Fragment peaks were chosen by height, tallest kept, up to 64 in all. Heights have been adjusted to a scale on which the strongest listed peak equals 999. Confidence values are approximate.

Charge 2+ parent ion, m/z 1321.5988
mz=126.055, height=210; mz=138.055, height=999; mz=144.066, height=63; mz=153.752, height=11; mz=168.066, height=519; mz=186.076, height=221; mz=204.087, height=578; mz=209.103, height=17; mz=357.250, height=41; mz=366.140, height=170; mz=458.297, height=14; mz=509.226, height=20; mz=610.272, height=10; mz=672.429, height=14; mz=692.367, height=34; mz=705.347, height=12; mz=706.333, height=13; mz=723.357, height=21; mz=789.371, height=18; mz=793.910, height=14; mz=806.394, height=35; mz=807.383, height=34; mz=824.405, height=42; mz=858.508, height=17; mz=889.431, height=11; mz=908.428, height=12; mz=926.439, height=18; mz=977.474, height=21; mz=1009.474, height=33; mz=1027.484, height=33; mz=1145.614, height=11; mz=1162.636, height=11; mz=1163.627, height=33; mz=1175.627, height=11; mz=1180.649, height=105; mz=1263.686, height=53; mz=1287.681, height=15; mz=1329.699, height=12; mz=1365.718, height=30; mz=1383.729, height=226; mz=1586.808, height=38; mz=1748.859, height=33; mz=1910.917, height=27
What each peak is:
| m/z | ion |
|---|---|
| 357.25 | y3 +PLK |
| 458.30 | y4 +T |
| 672.43 | y6 +TL |
| 858.51 | y7 +W |
| 209.10 | b2 +HA |
| 509.23 | b4 +NW |
| 610.27 | b5 +T |
| 723.36 | b6 +L |
| 824.41 | b7 +T |
| 705.35 | b6-18 |
| 706.33 | b6-17 |
| 806.39 | b7-18 |
| 807.38 | b7-17 |
| 138.06 | HexNAc fragment |
| 144.07 | HexNAc fragment |
| 168.07 | HexNAc-2H2O |
| 186.08 | HexNAc-H2O |
| 204.09 | HexNAc |
| 366.14 | HexHexNAc |
| 692.37 | Y1(2+) |
| 793.91 | Y2(2+) |
| 1180.65 | Y0 |
| 1383.73 | Y1 |
| 1586.81 | Y2 |
| 1748.86 | Y3 |
| 1910.92 | Y4 |
Candidate sequences:
  HAN[Glycan:HexNAc4Hex4]WTLTPLK isolated at M+1, highly likely, 90%
Mods: an N-glycan of composition HexNAc4Hex4 on N3
Elemental formula: C111H177N19O54
Theoretical neutral mass: 2640.1688 Da
Explained intensity: 86%
Cleavages seen: 6 of 9
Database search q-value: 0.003
Measured neutral mass: 2641.183 Da (M+1 peak)
Order not shown by the fragments: H1-A2, P8-K10

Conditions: The protein sample was treated with trypsin for digestion. The peptide ions were fragmented by HCD; the mass spectrometer was Q Exactive.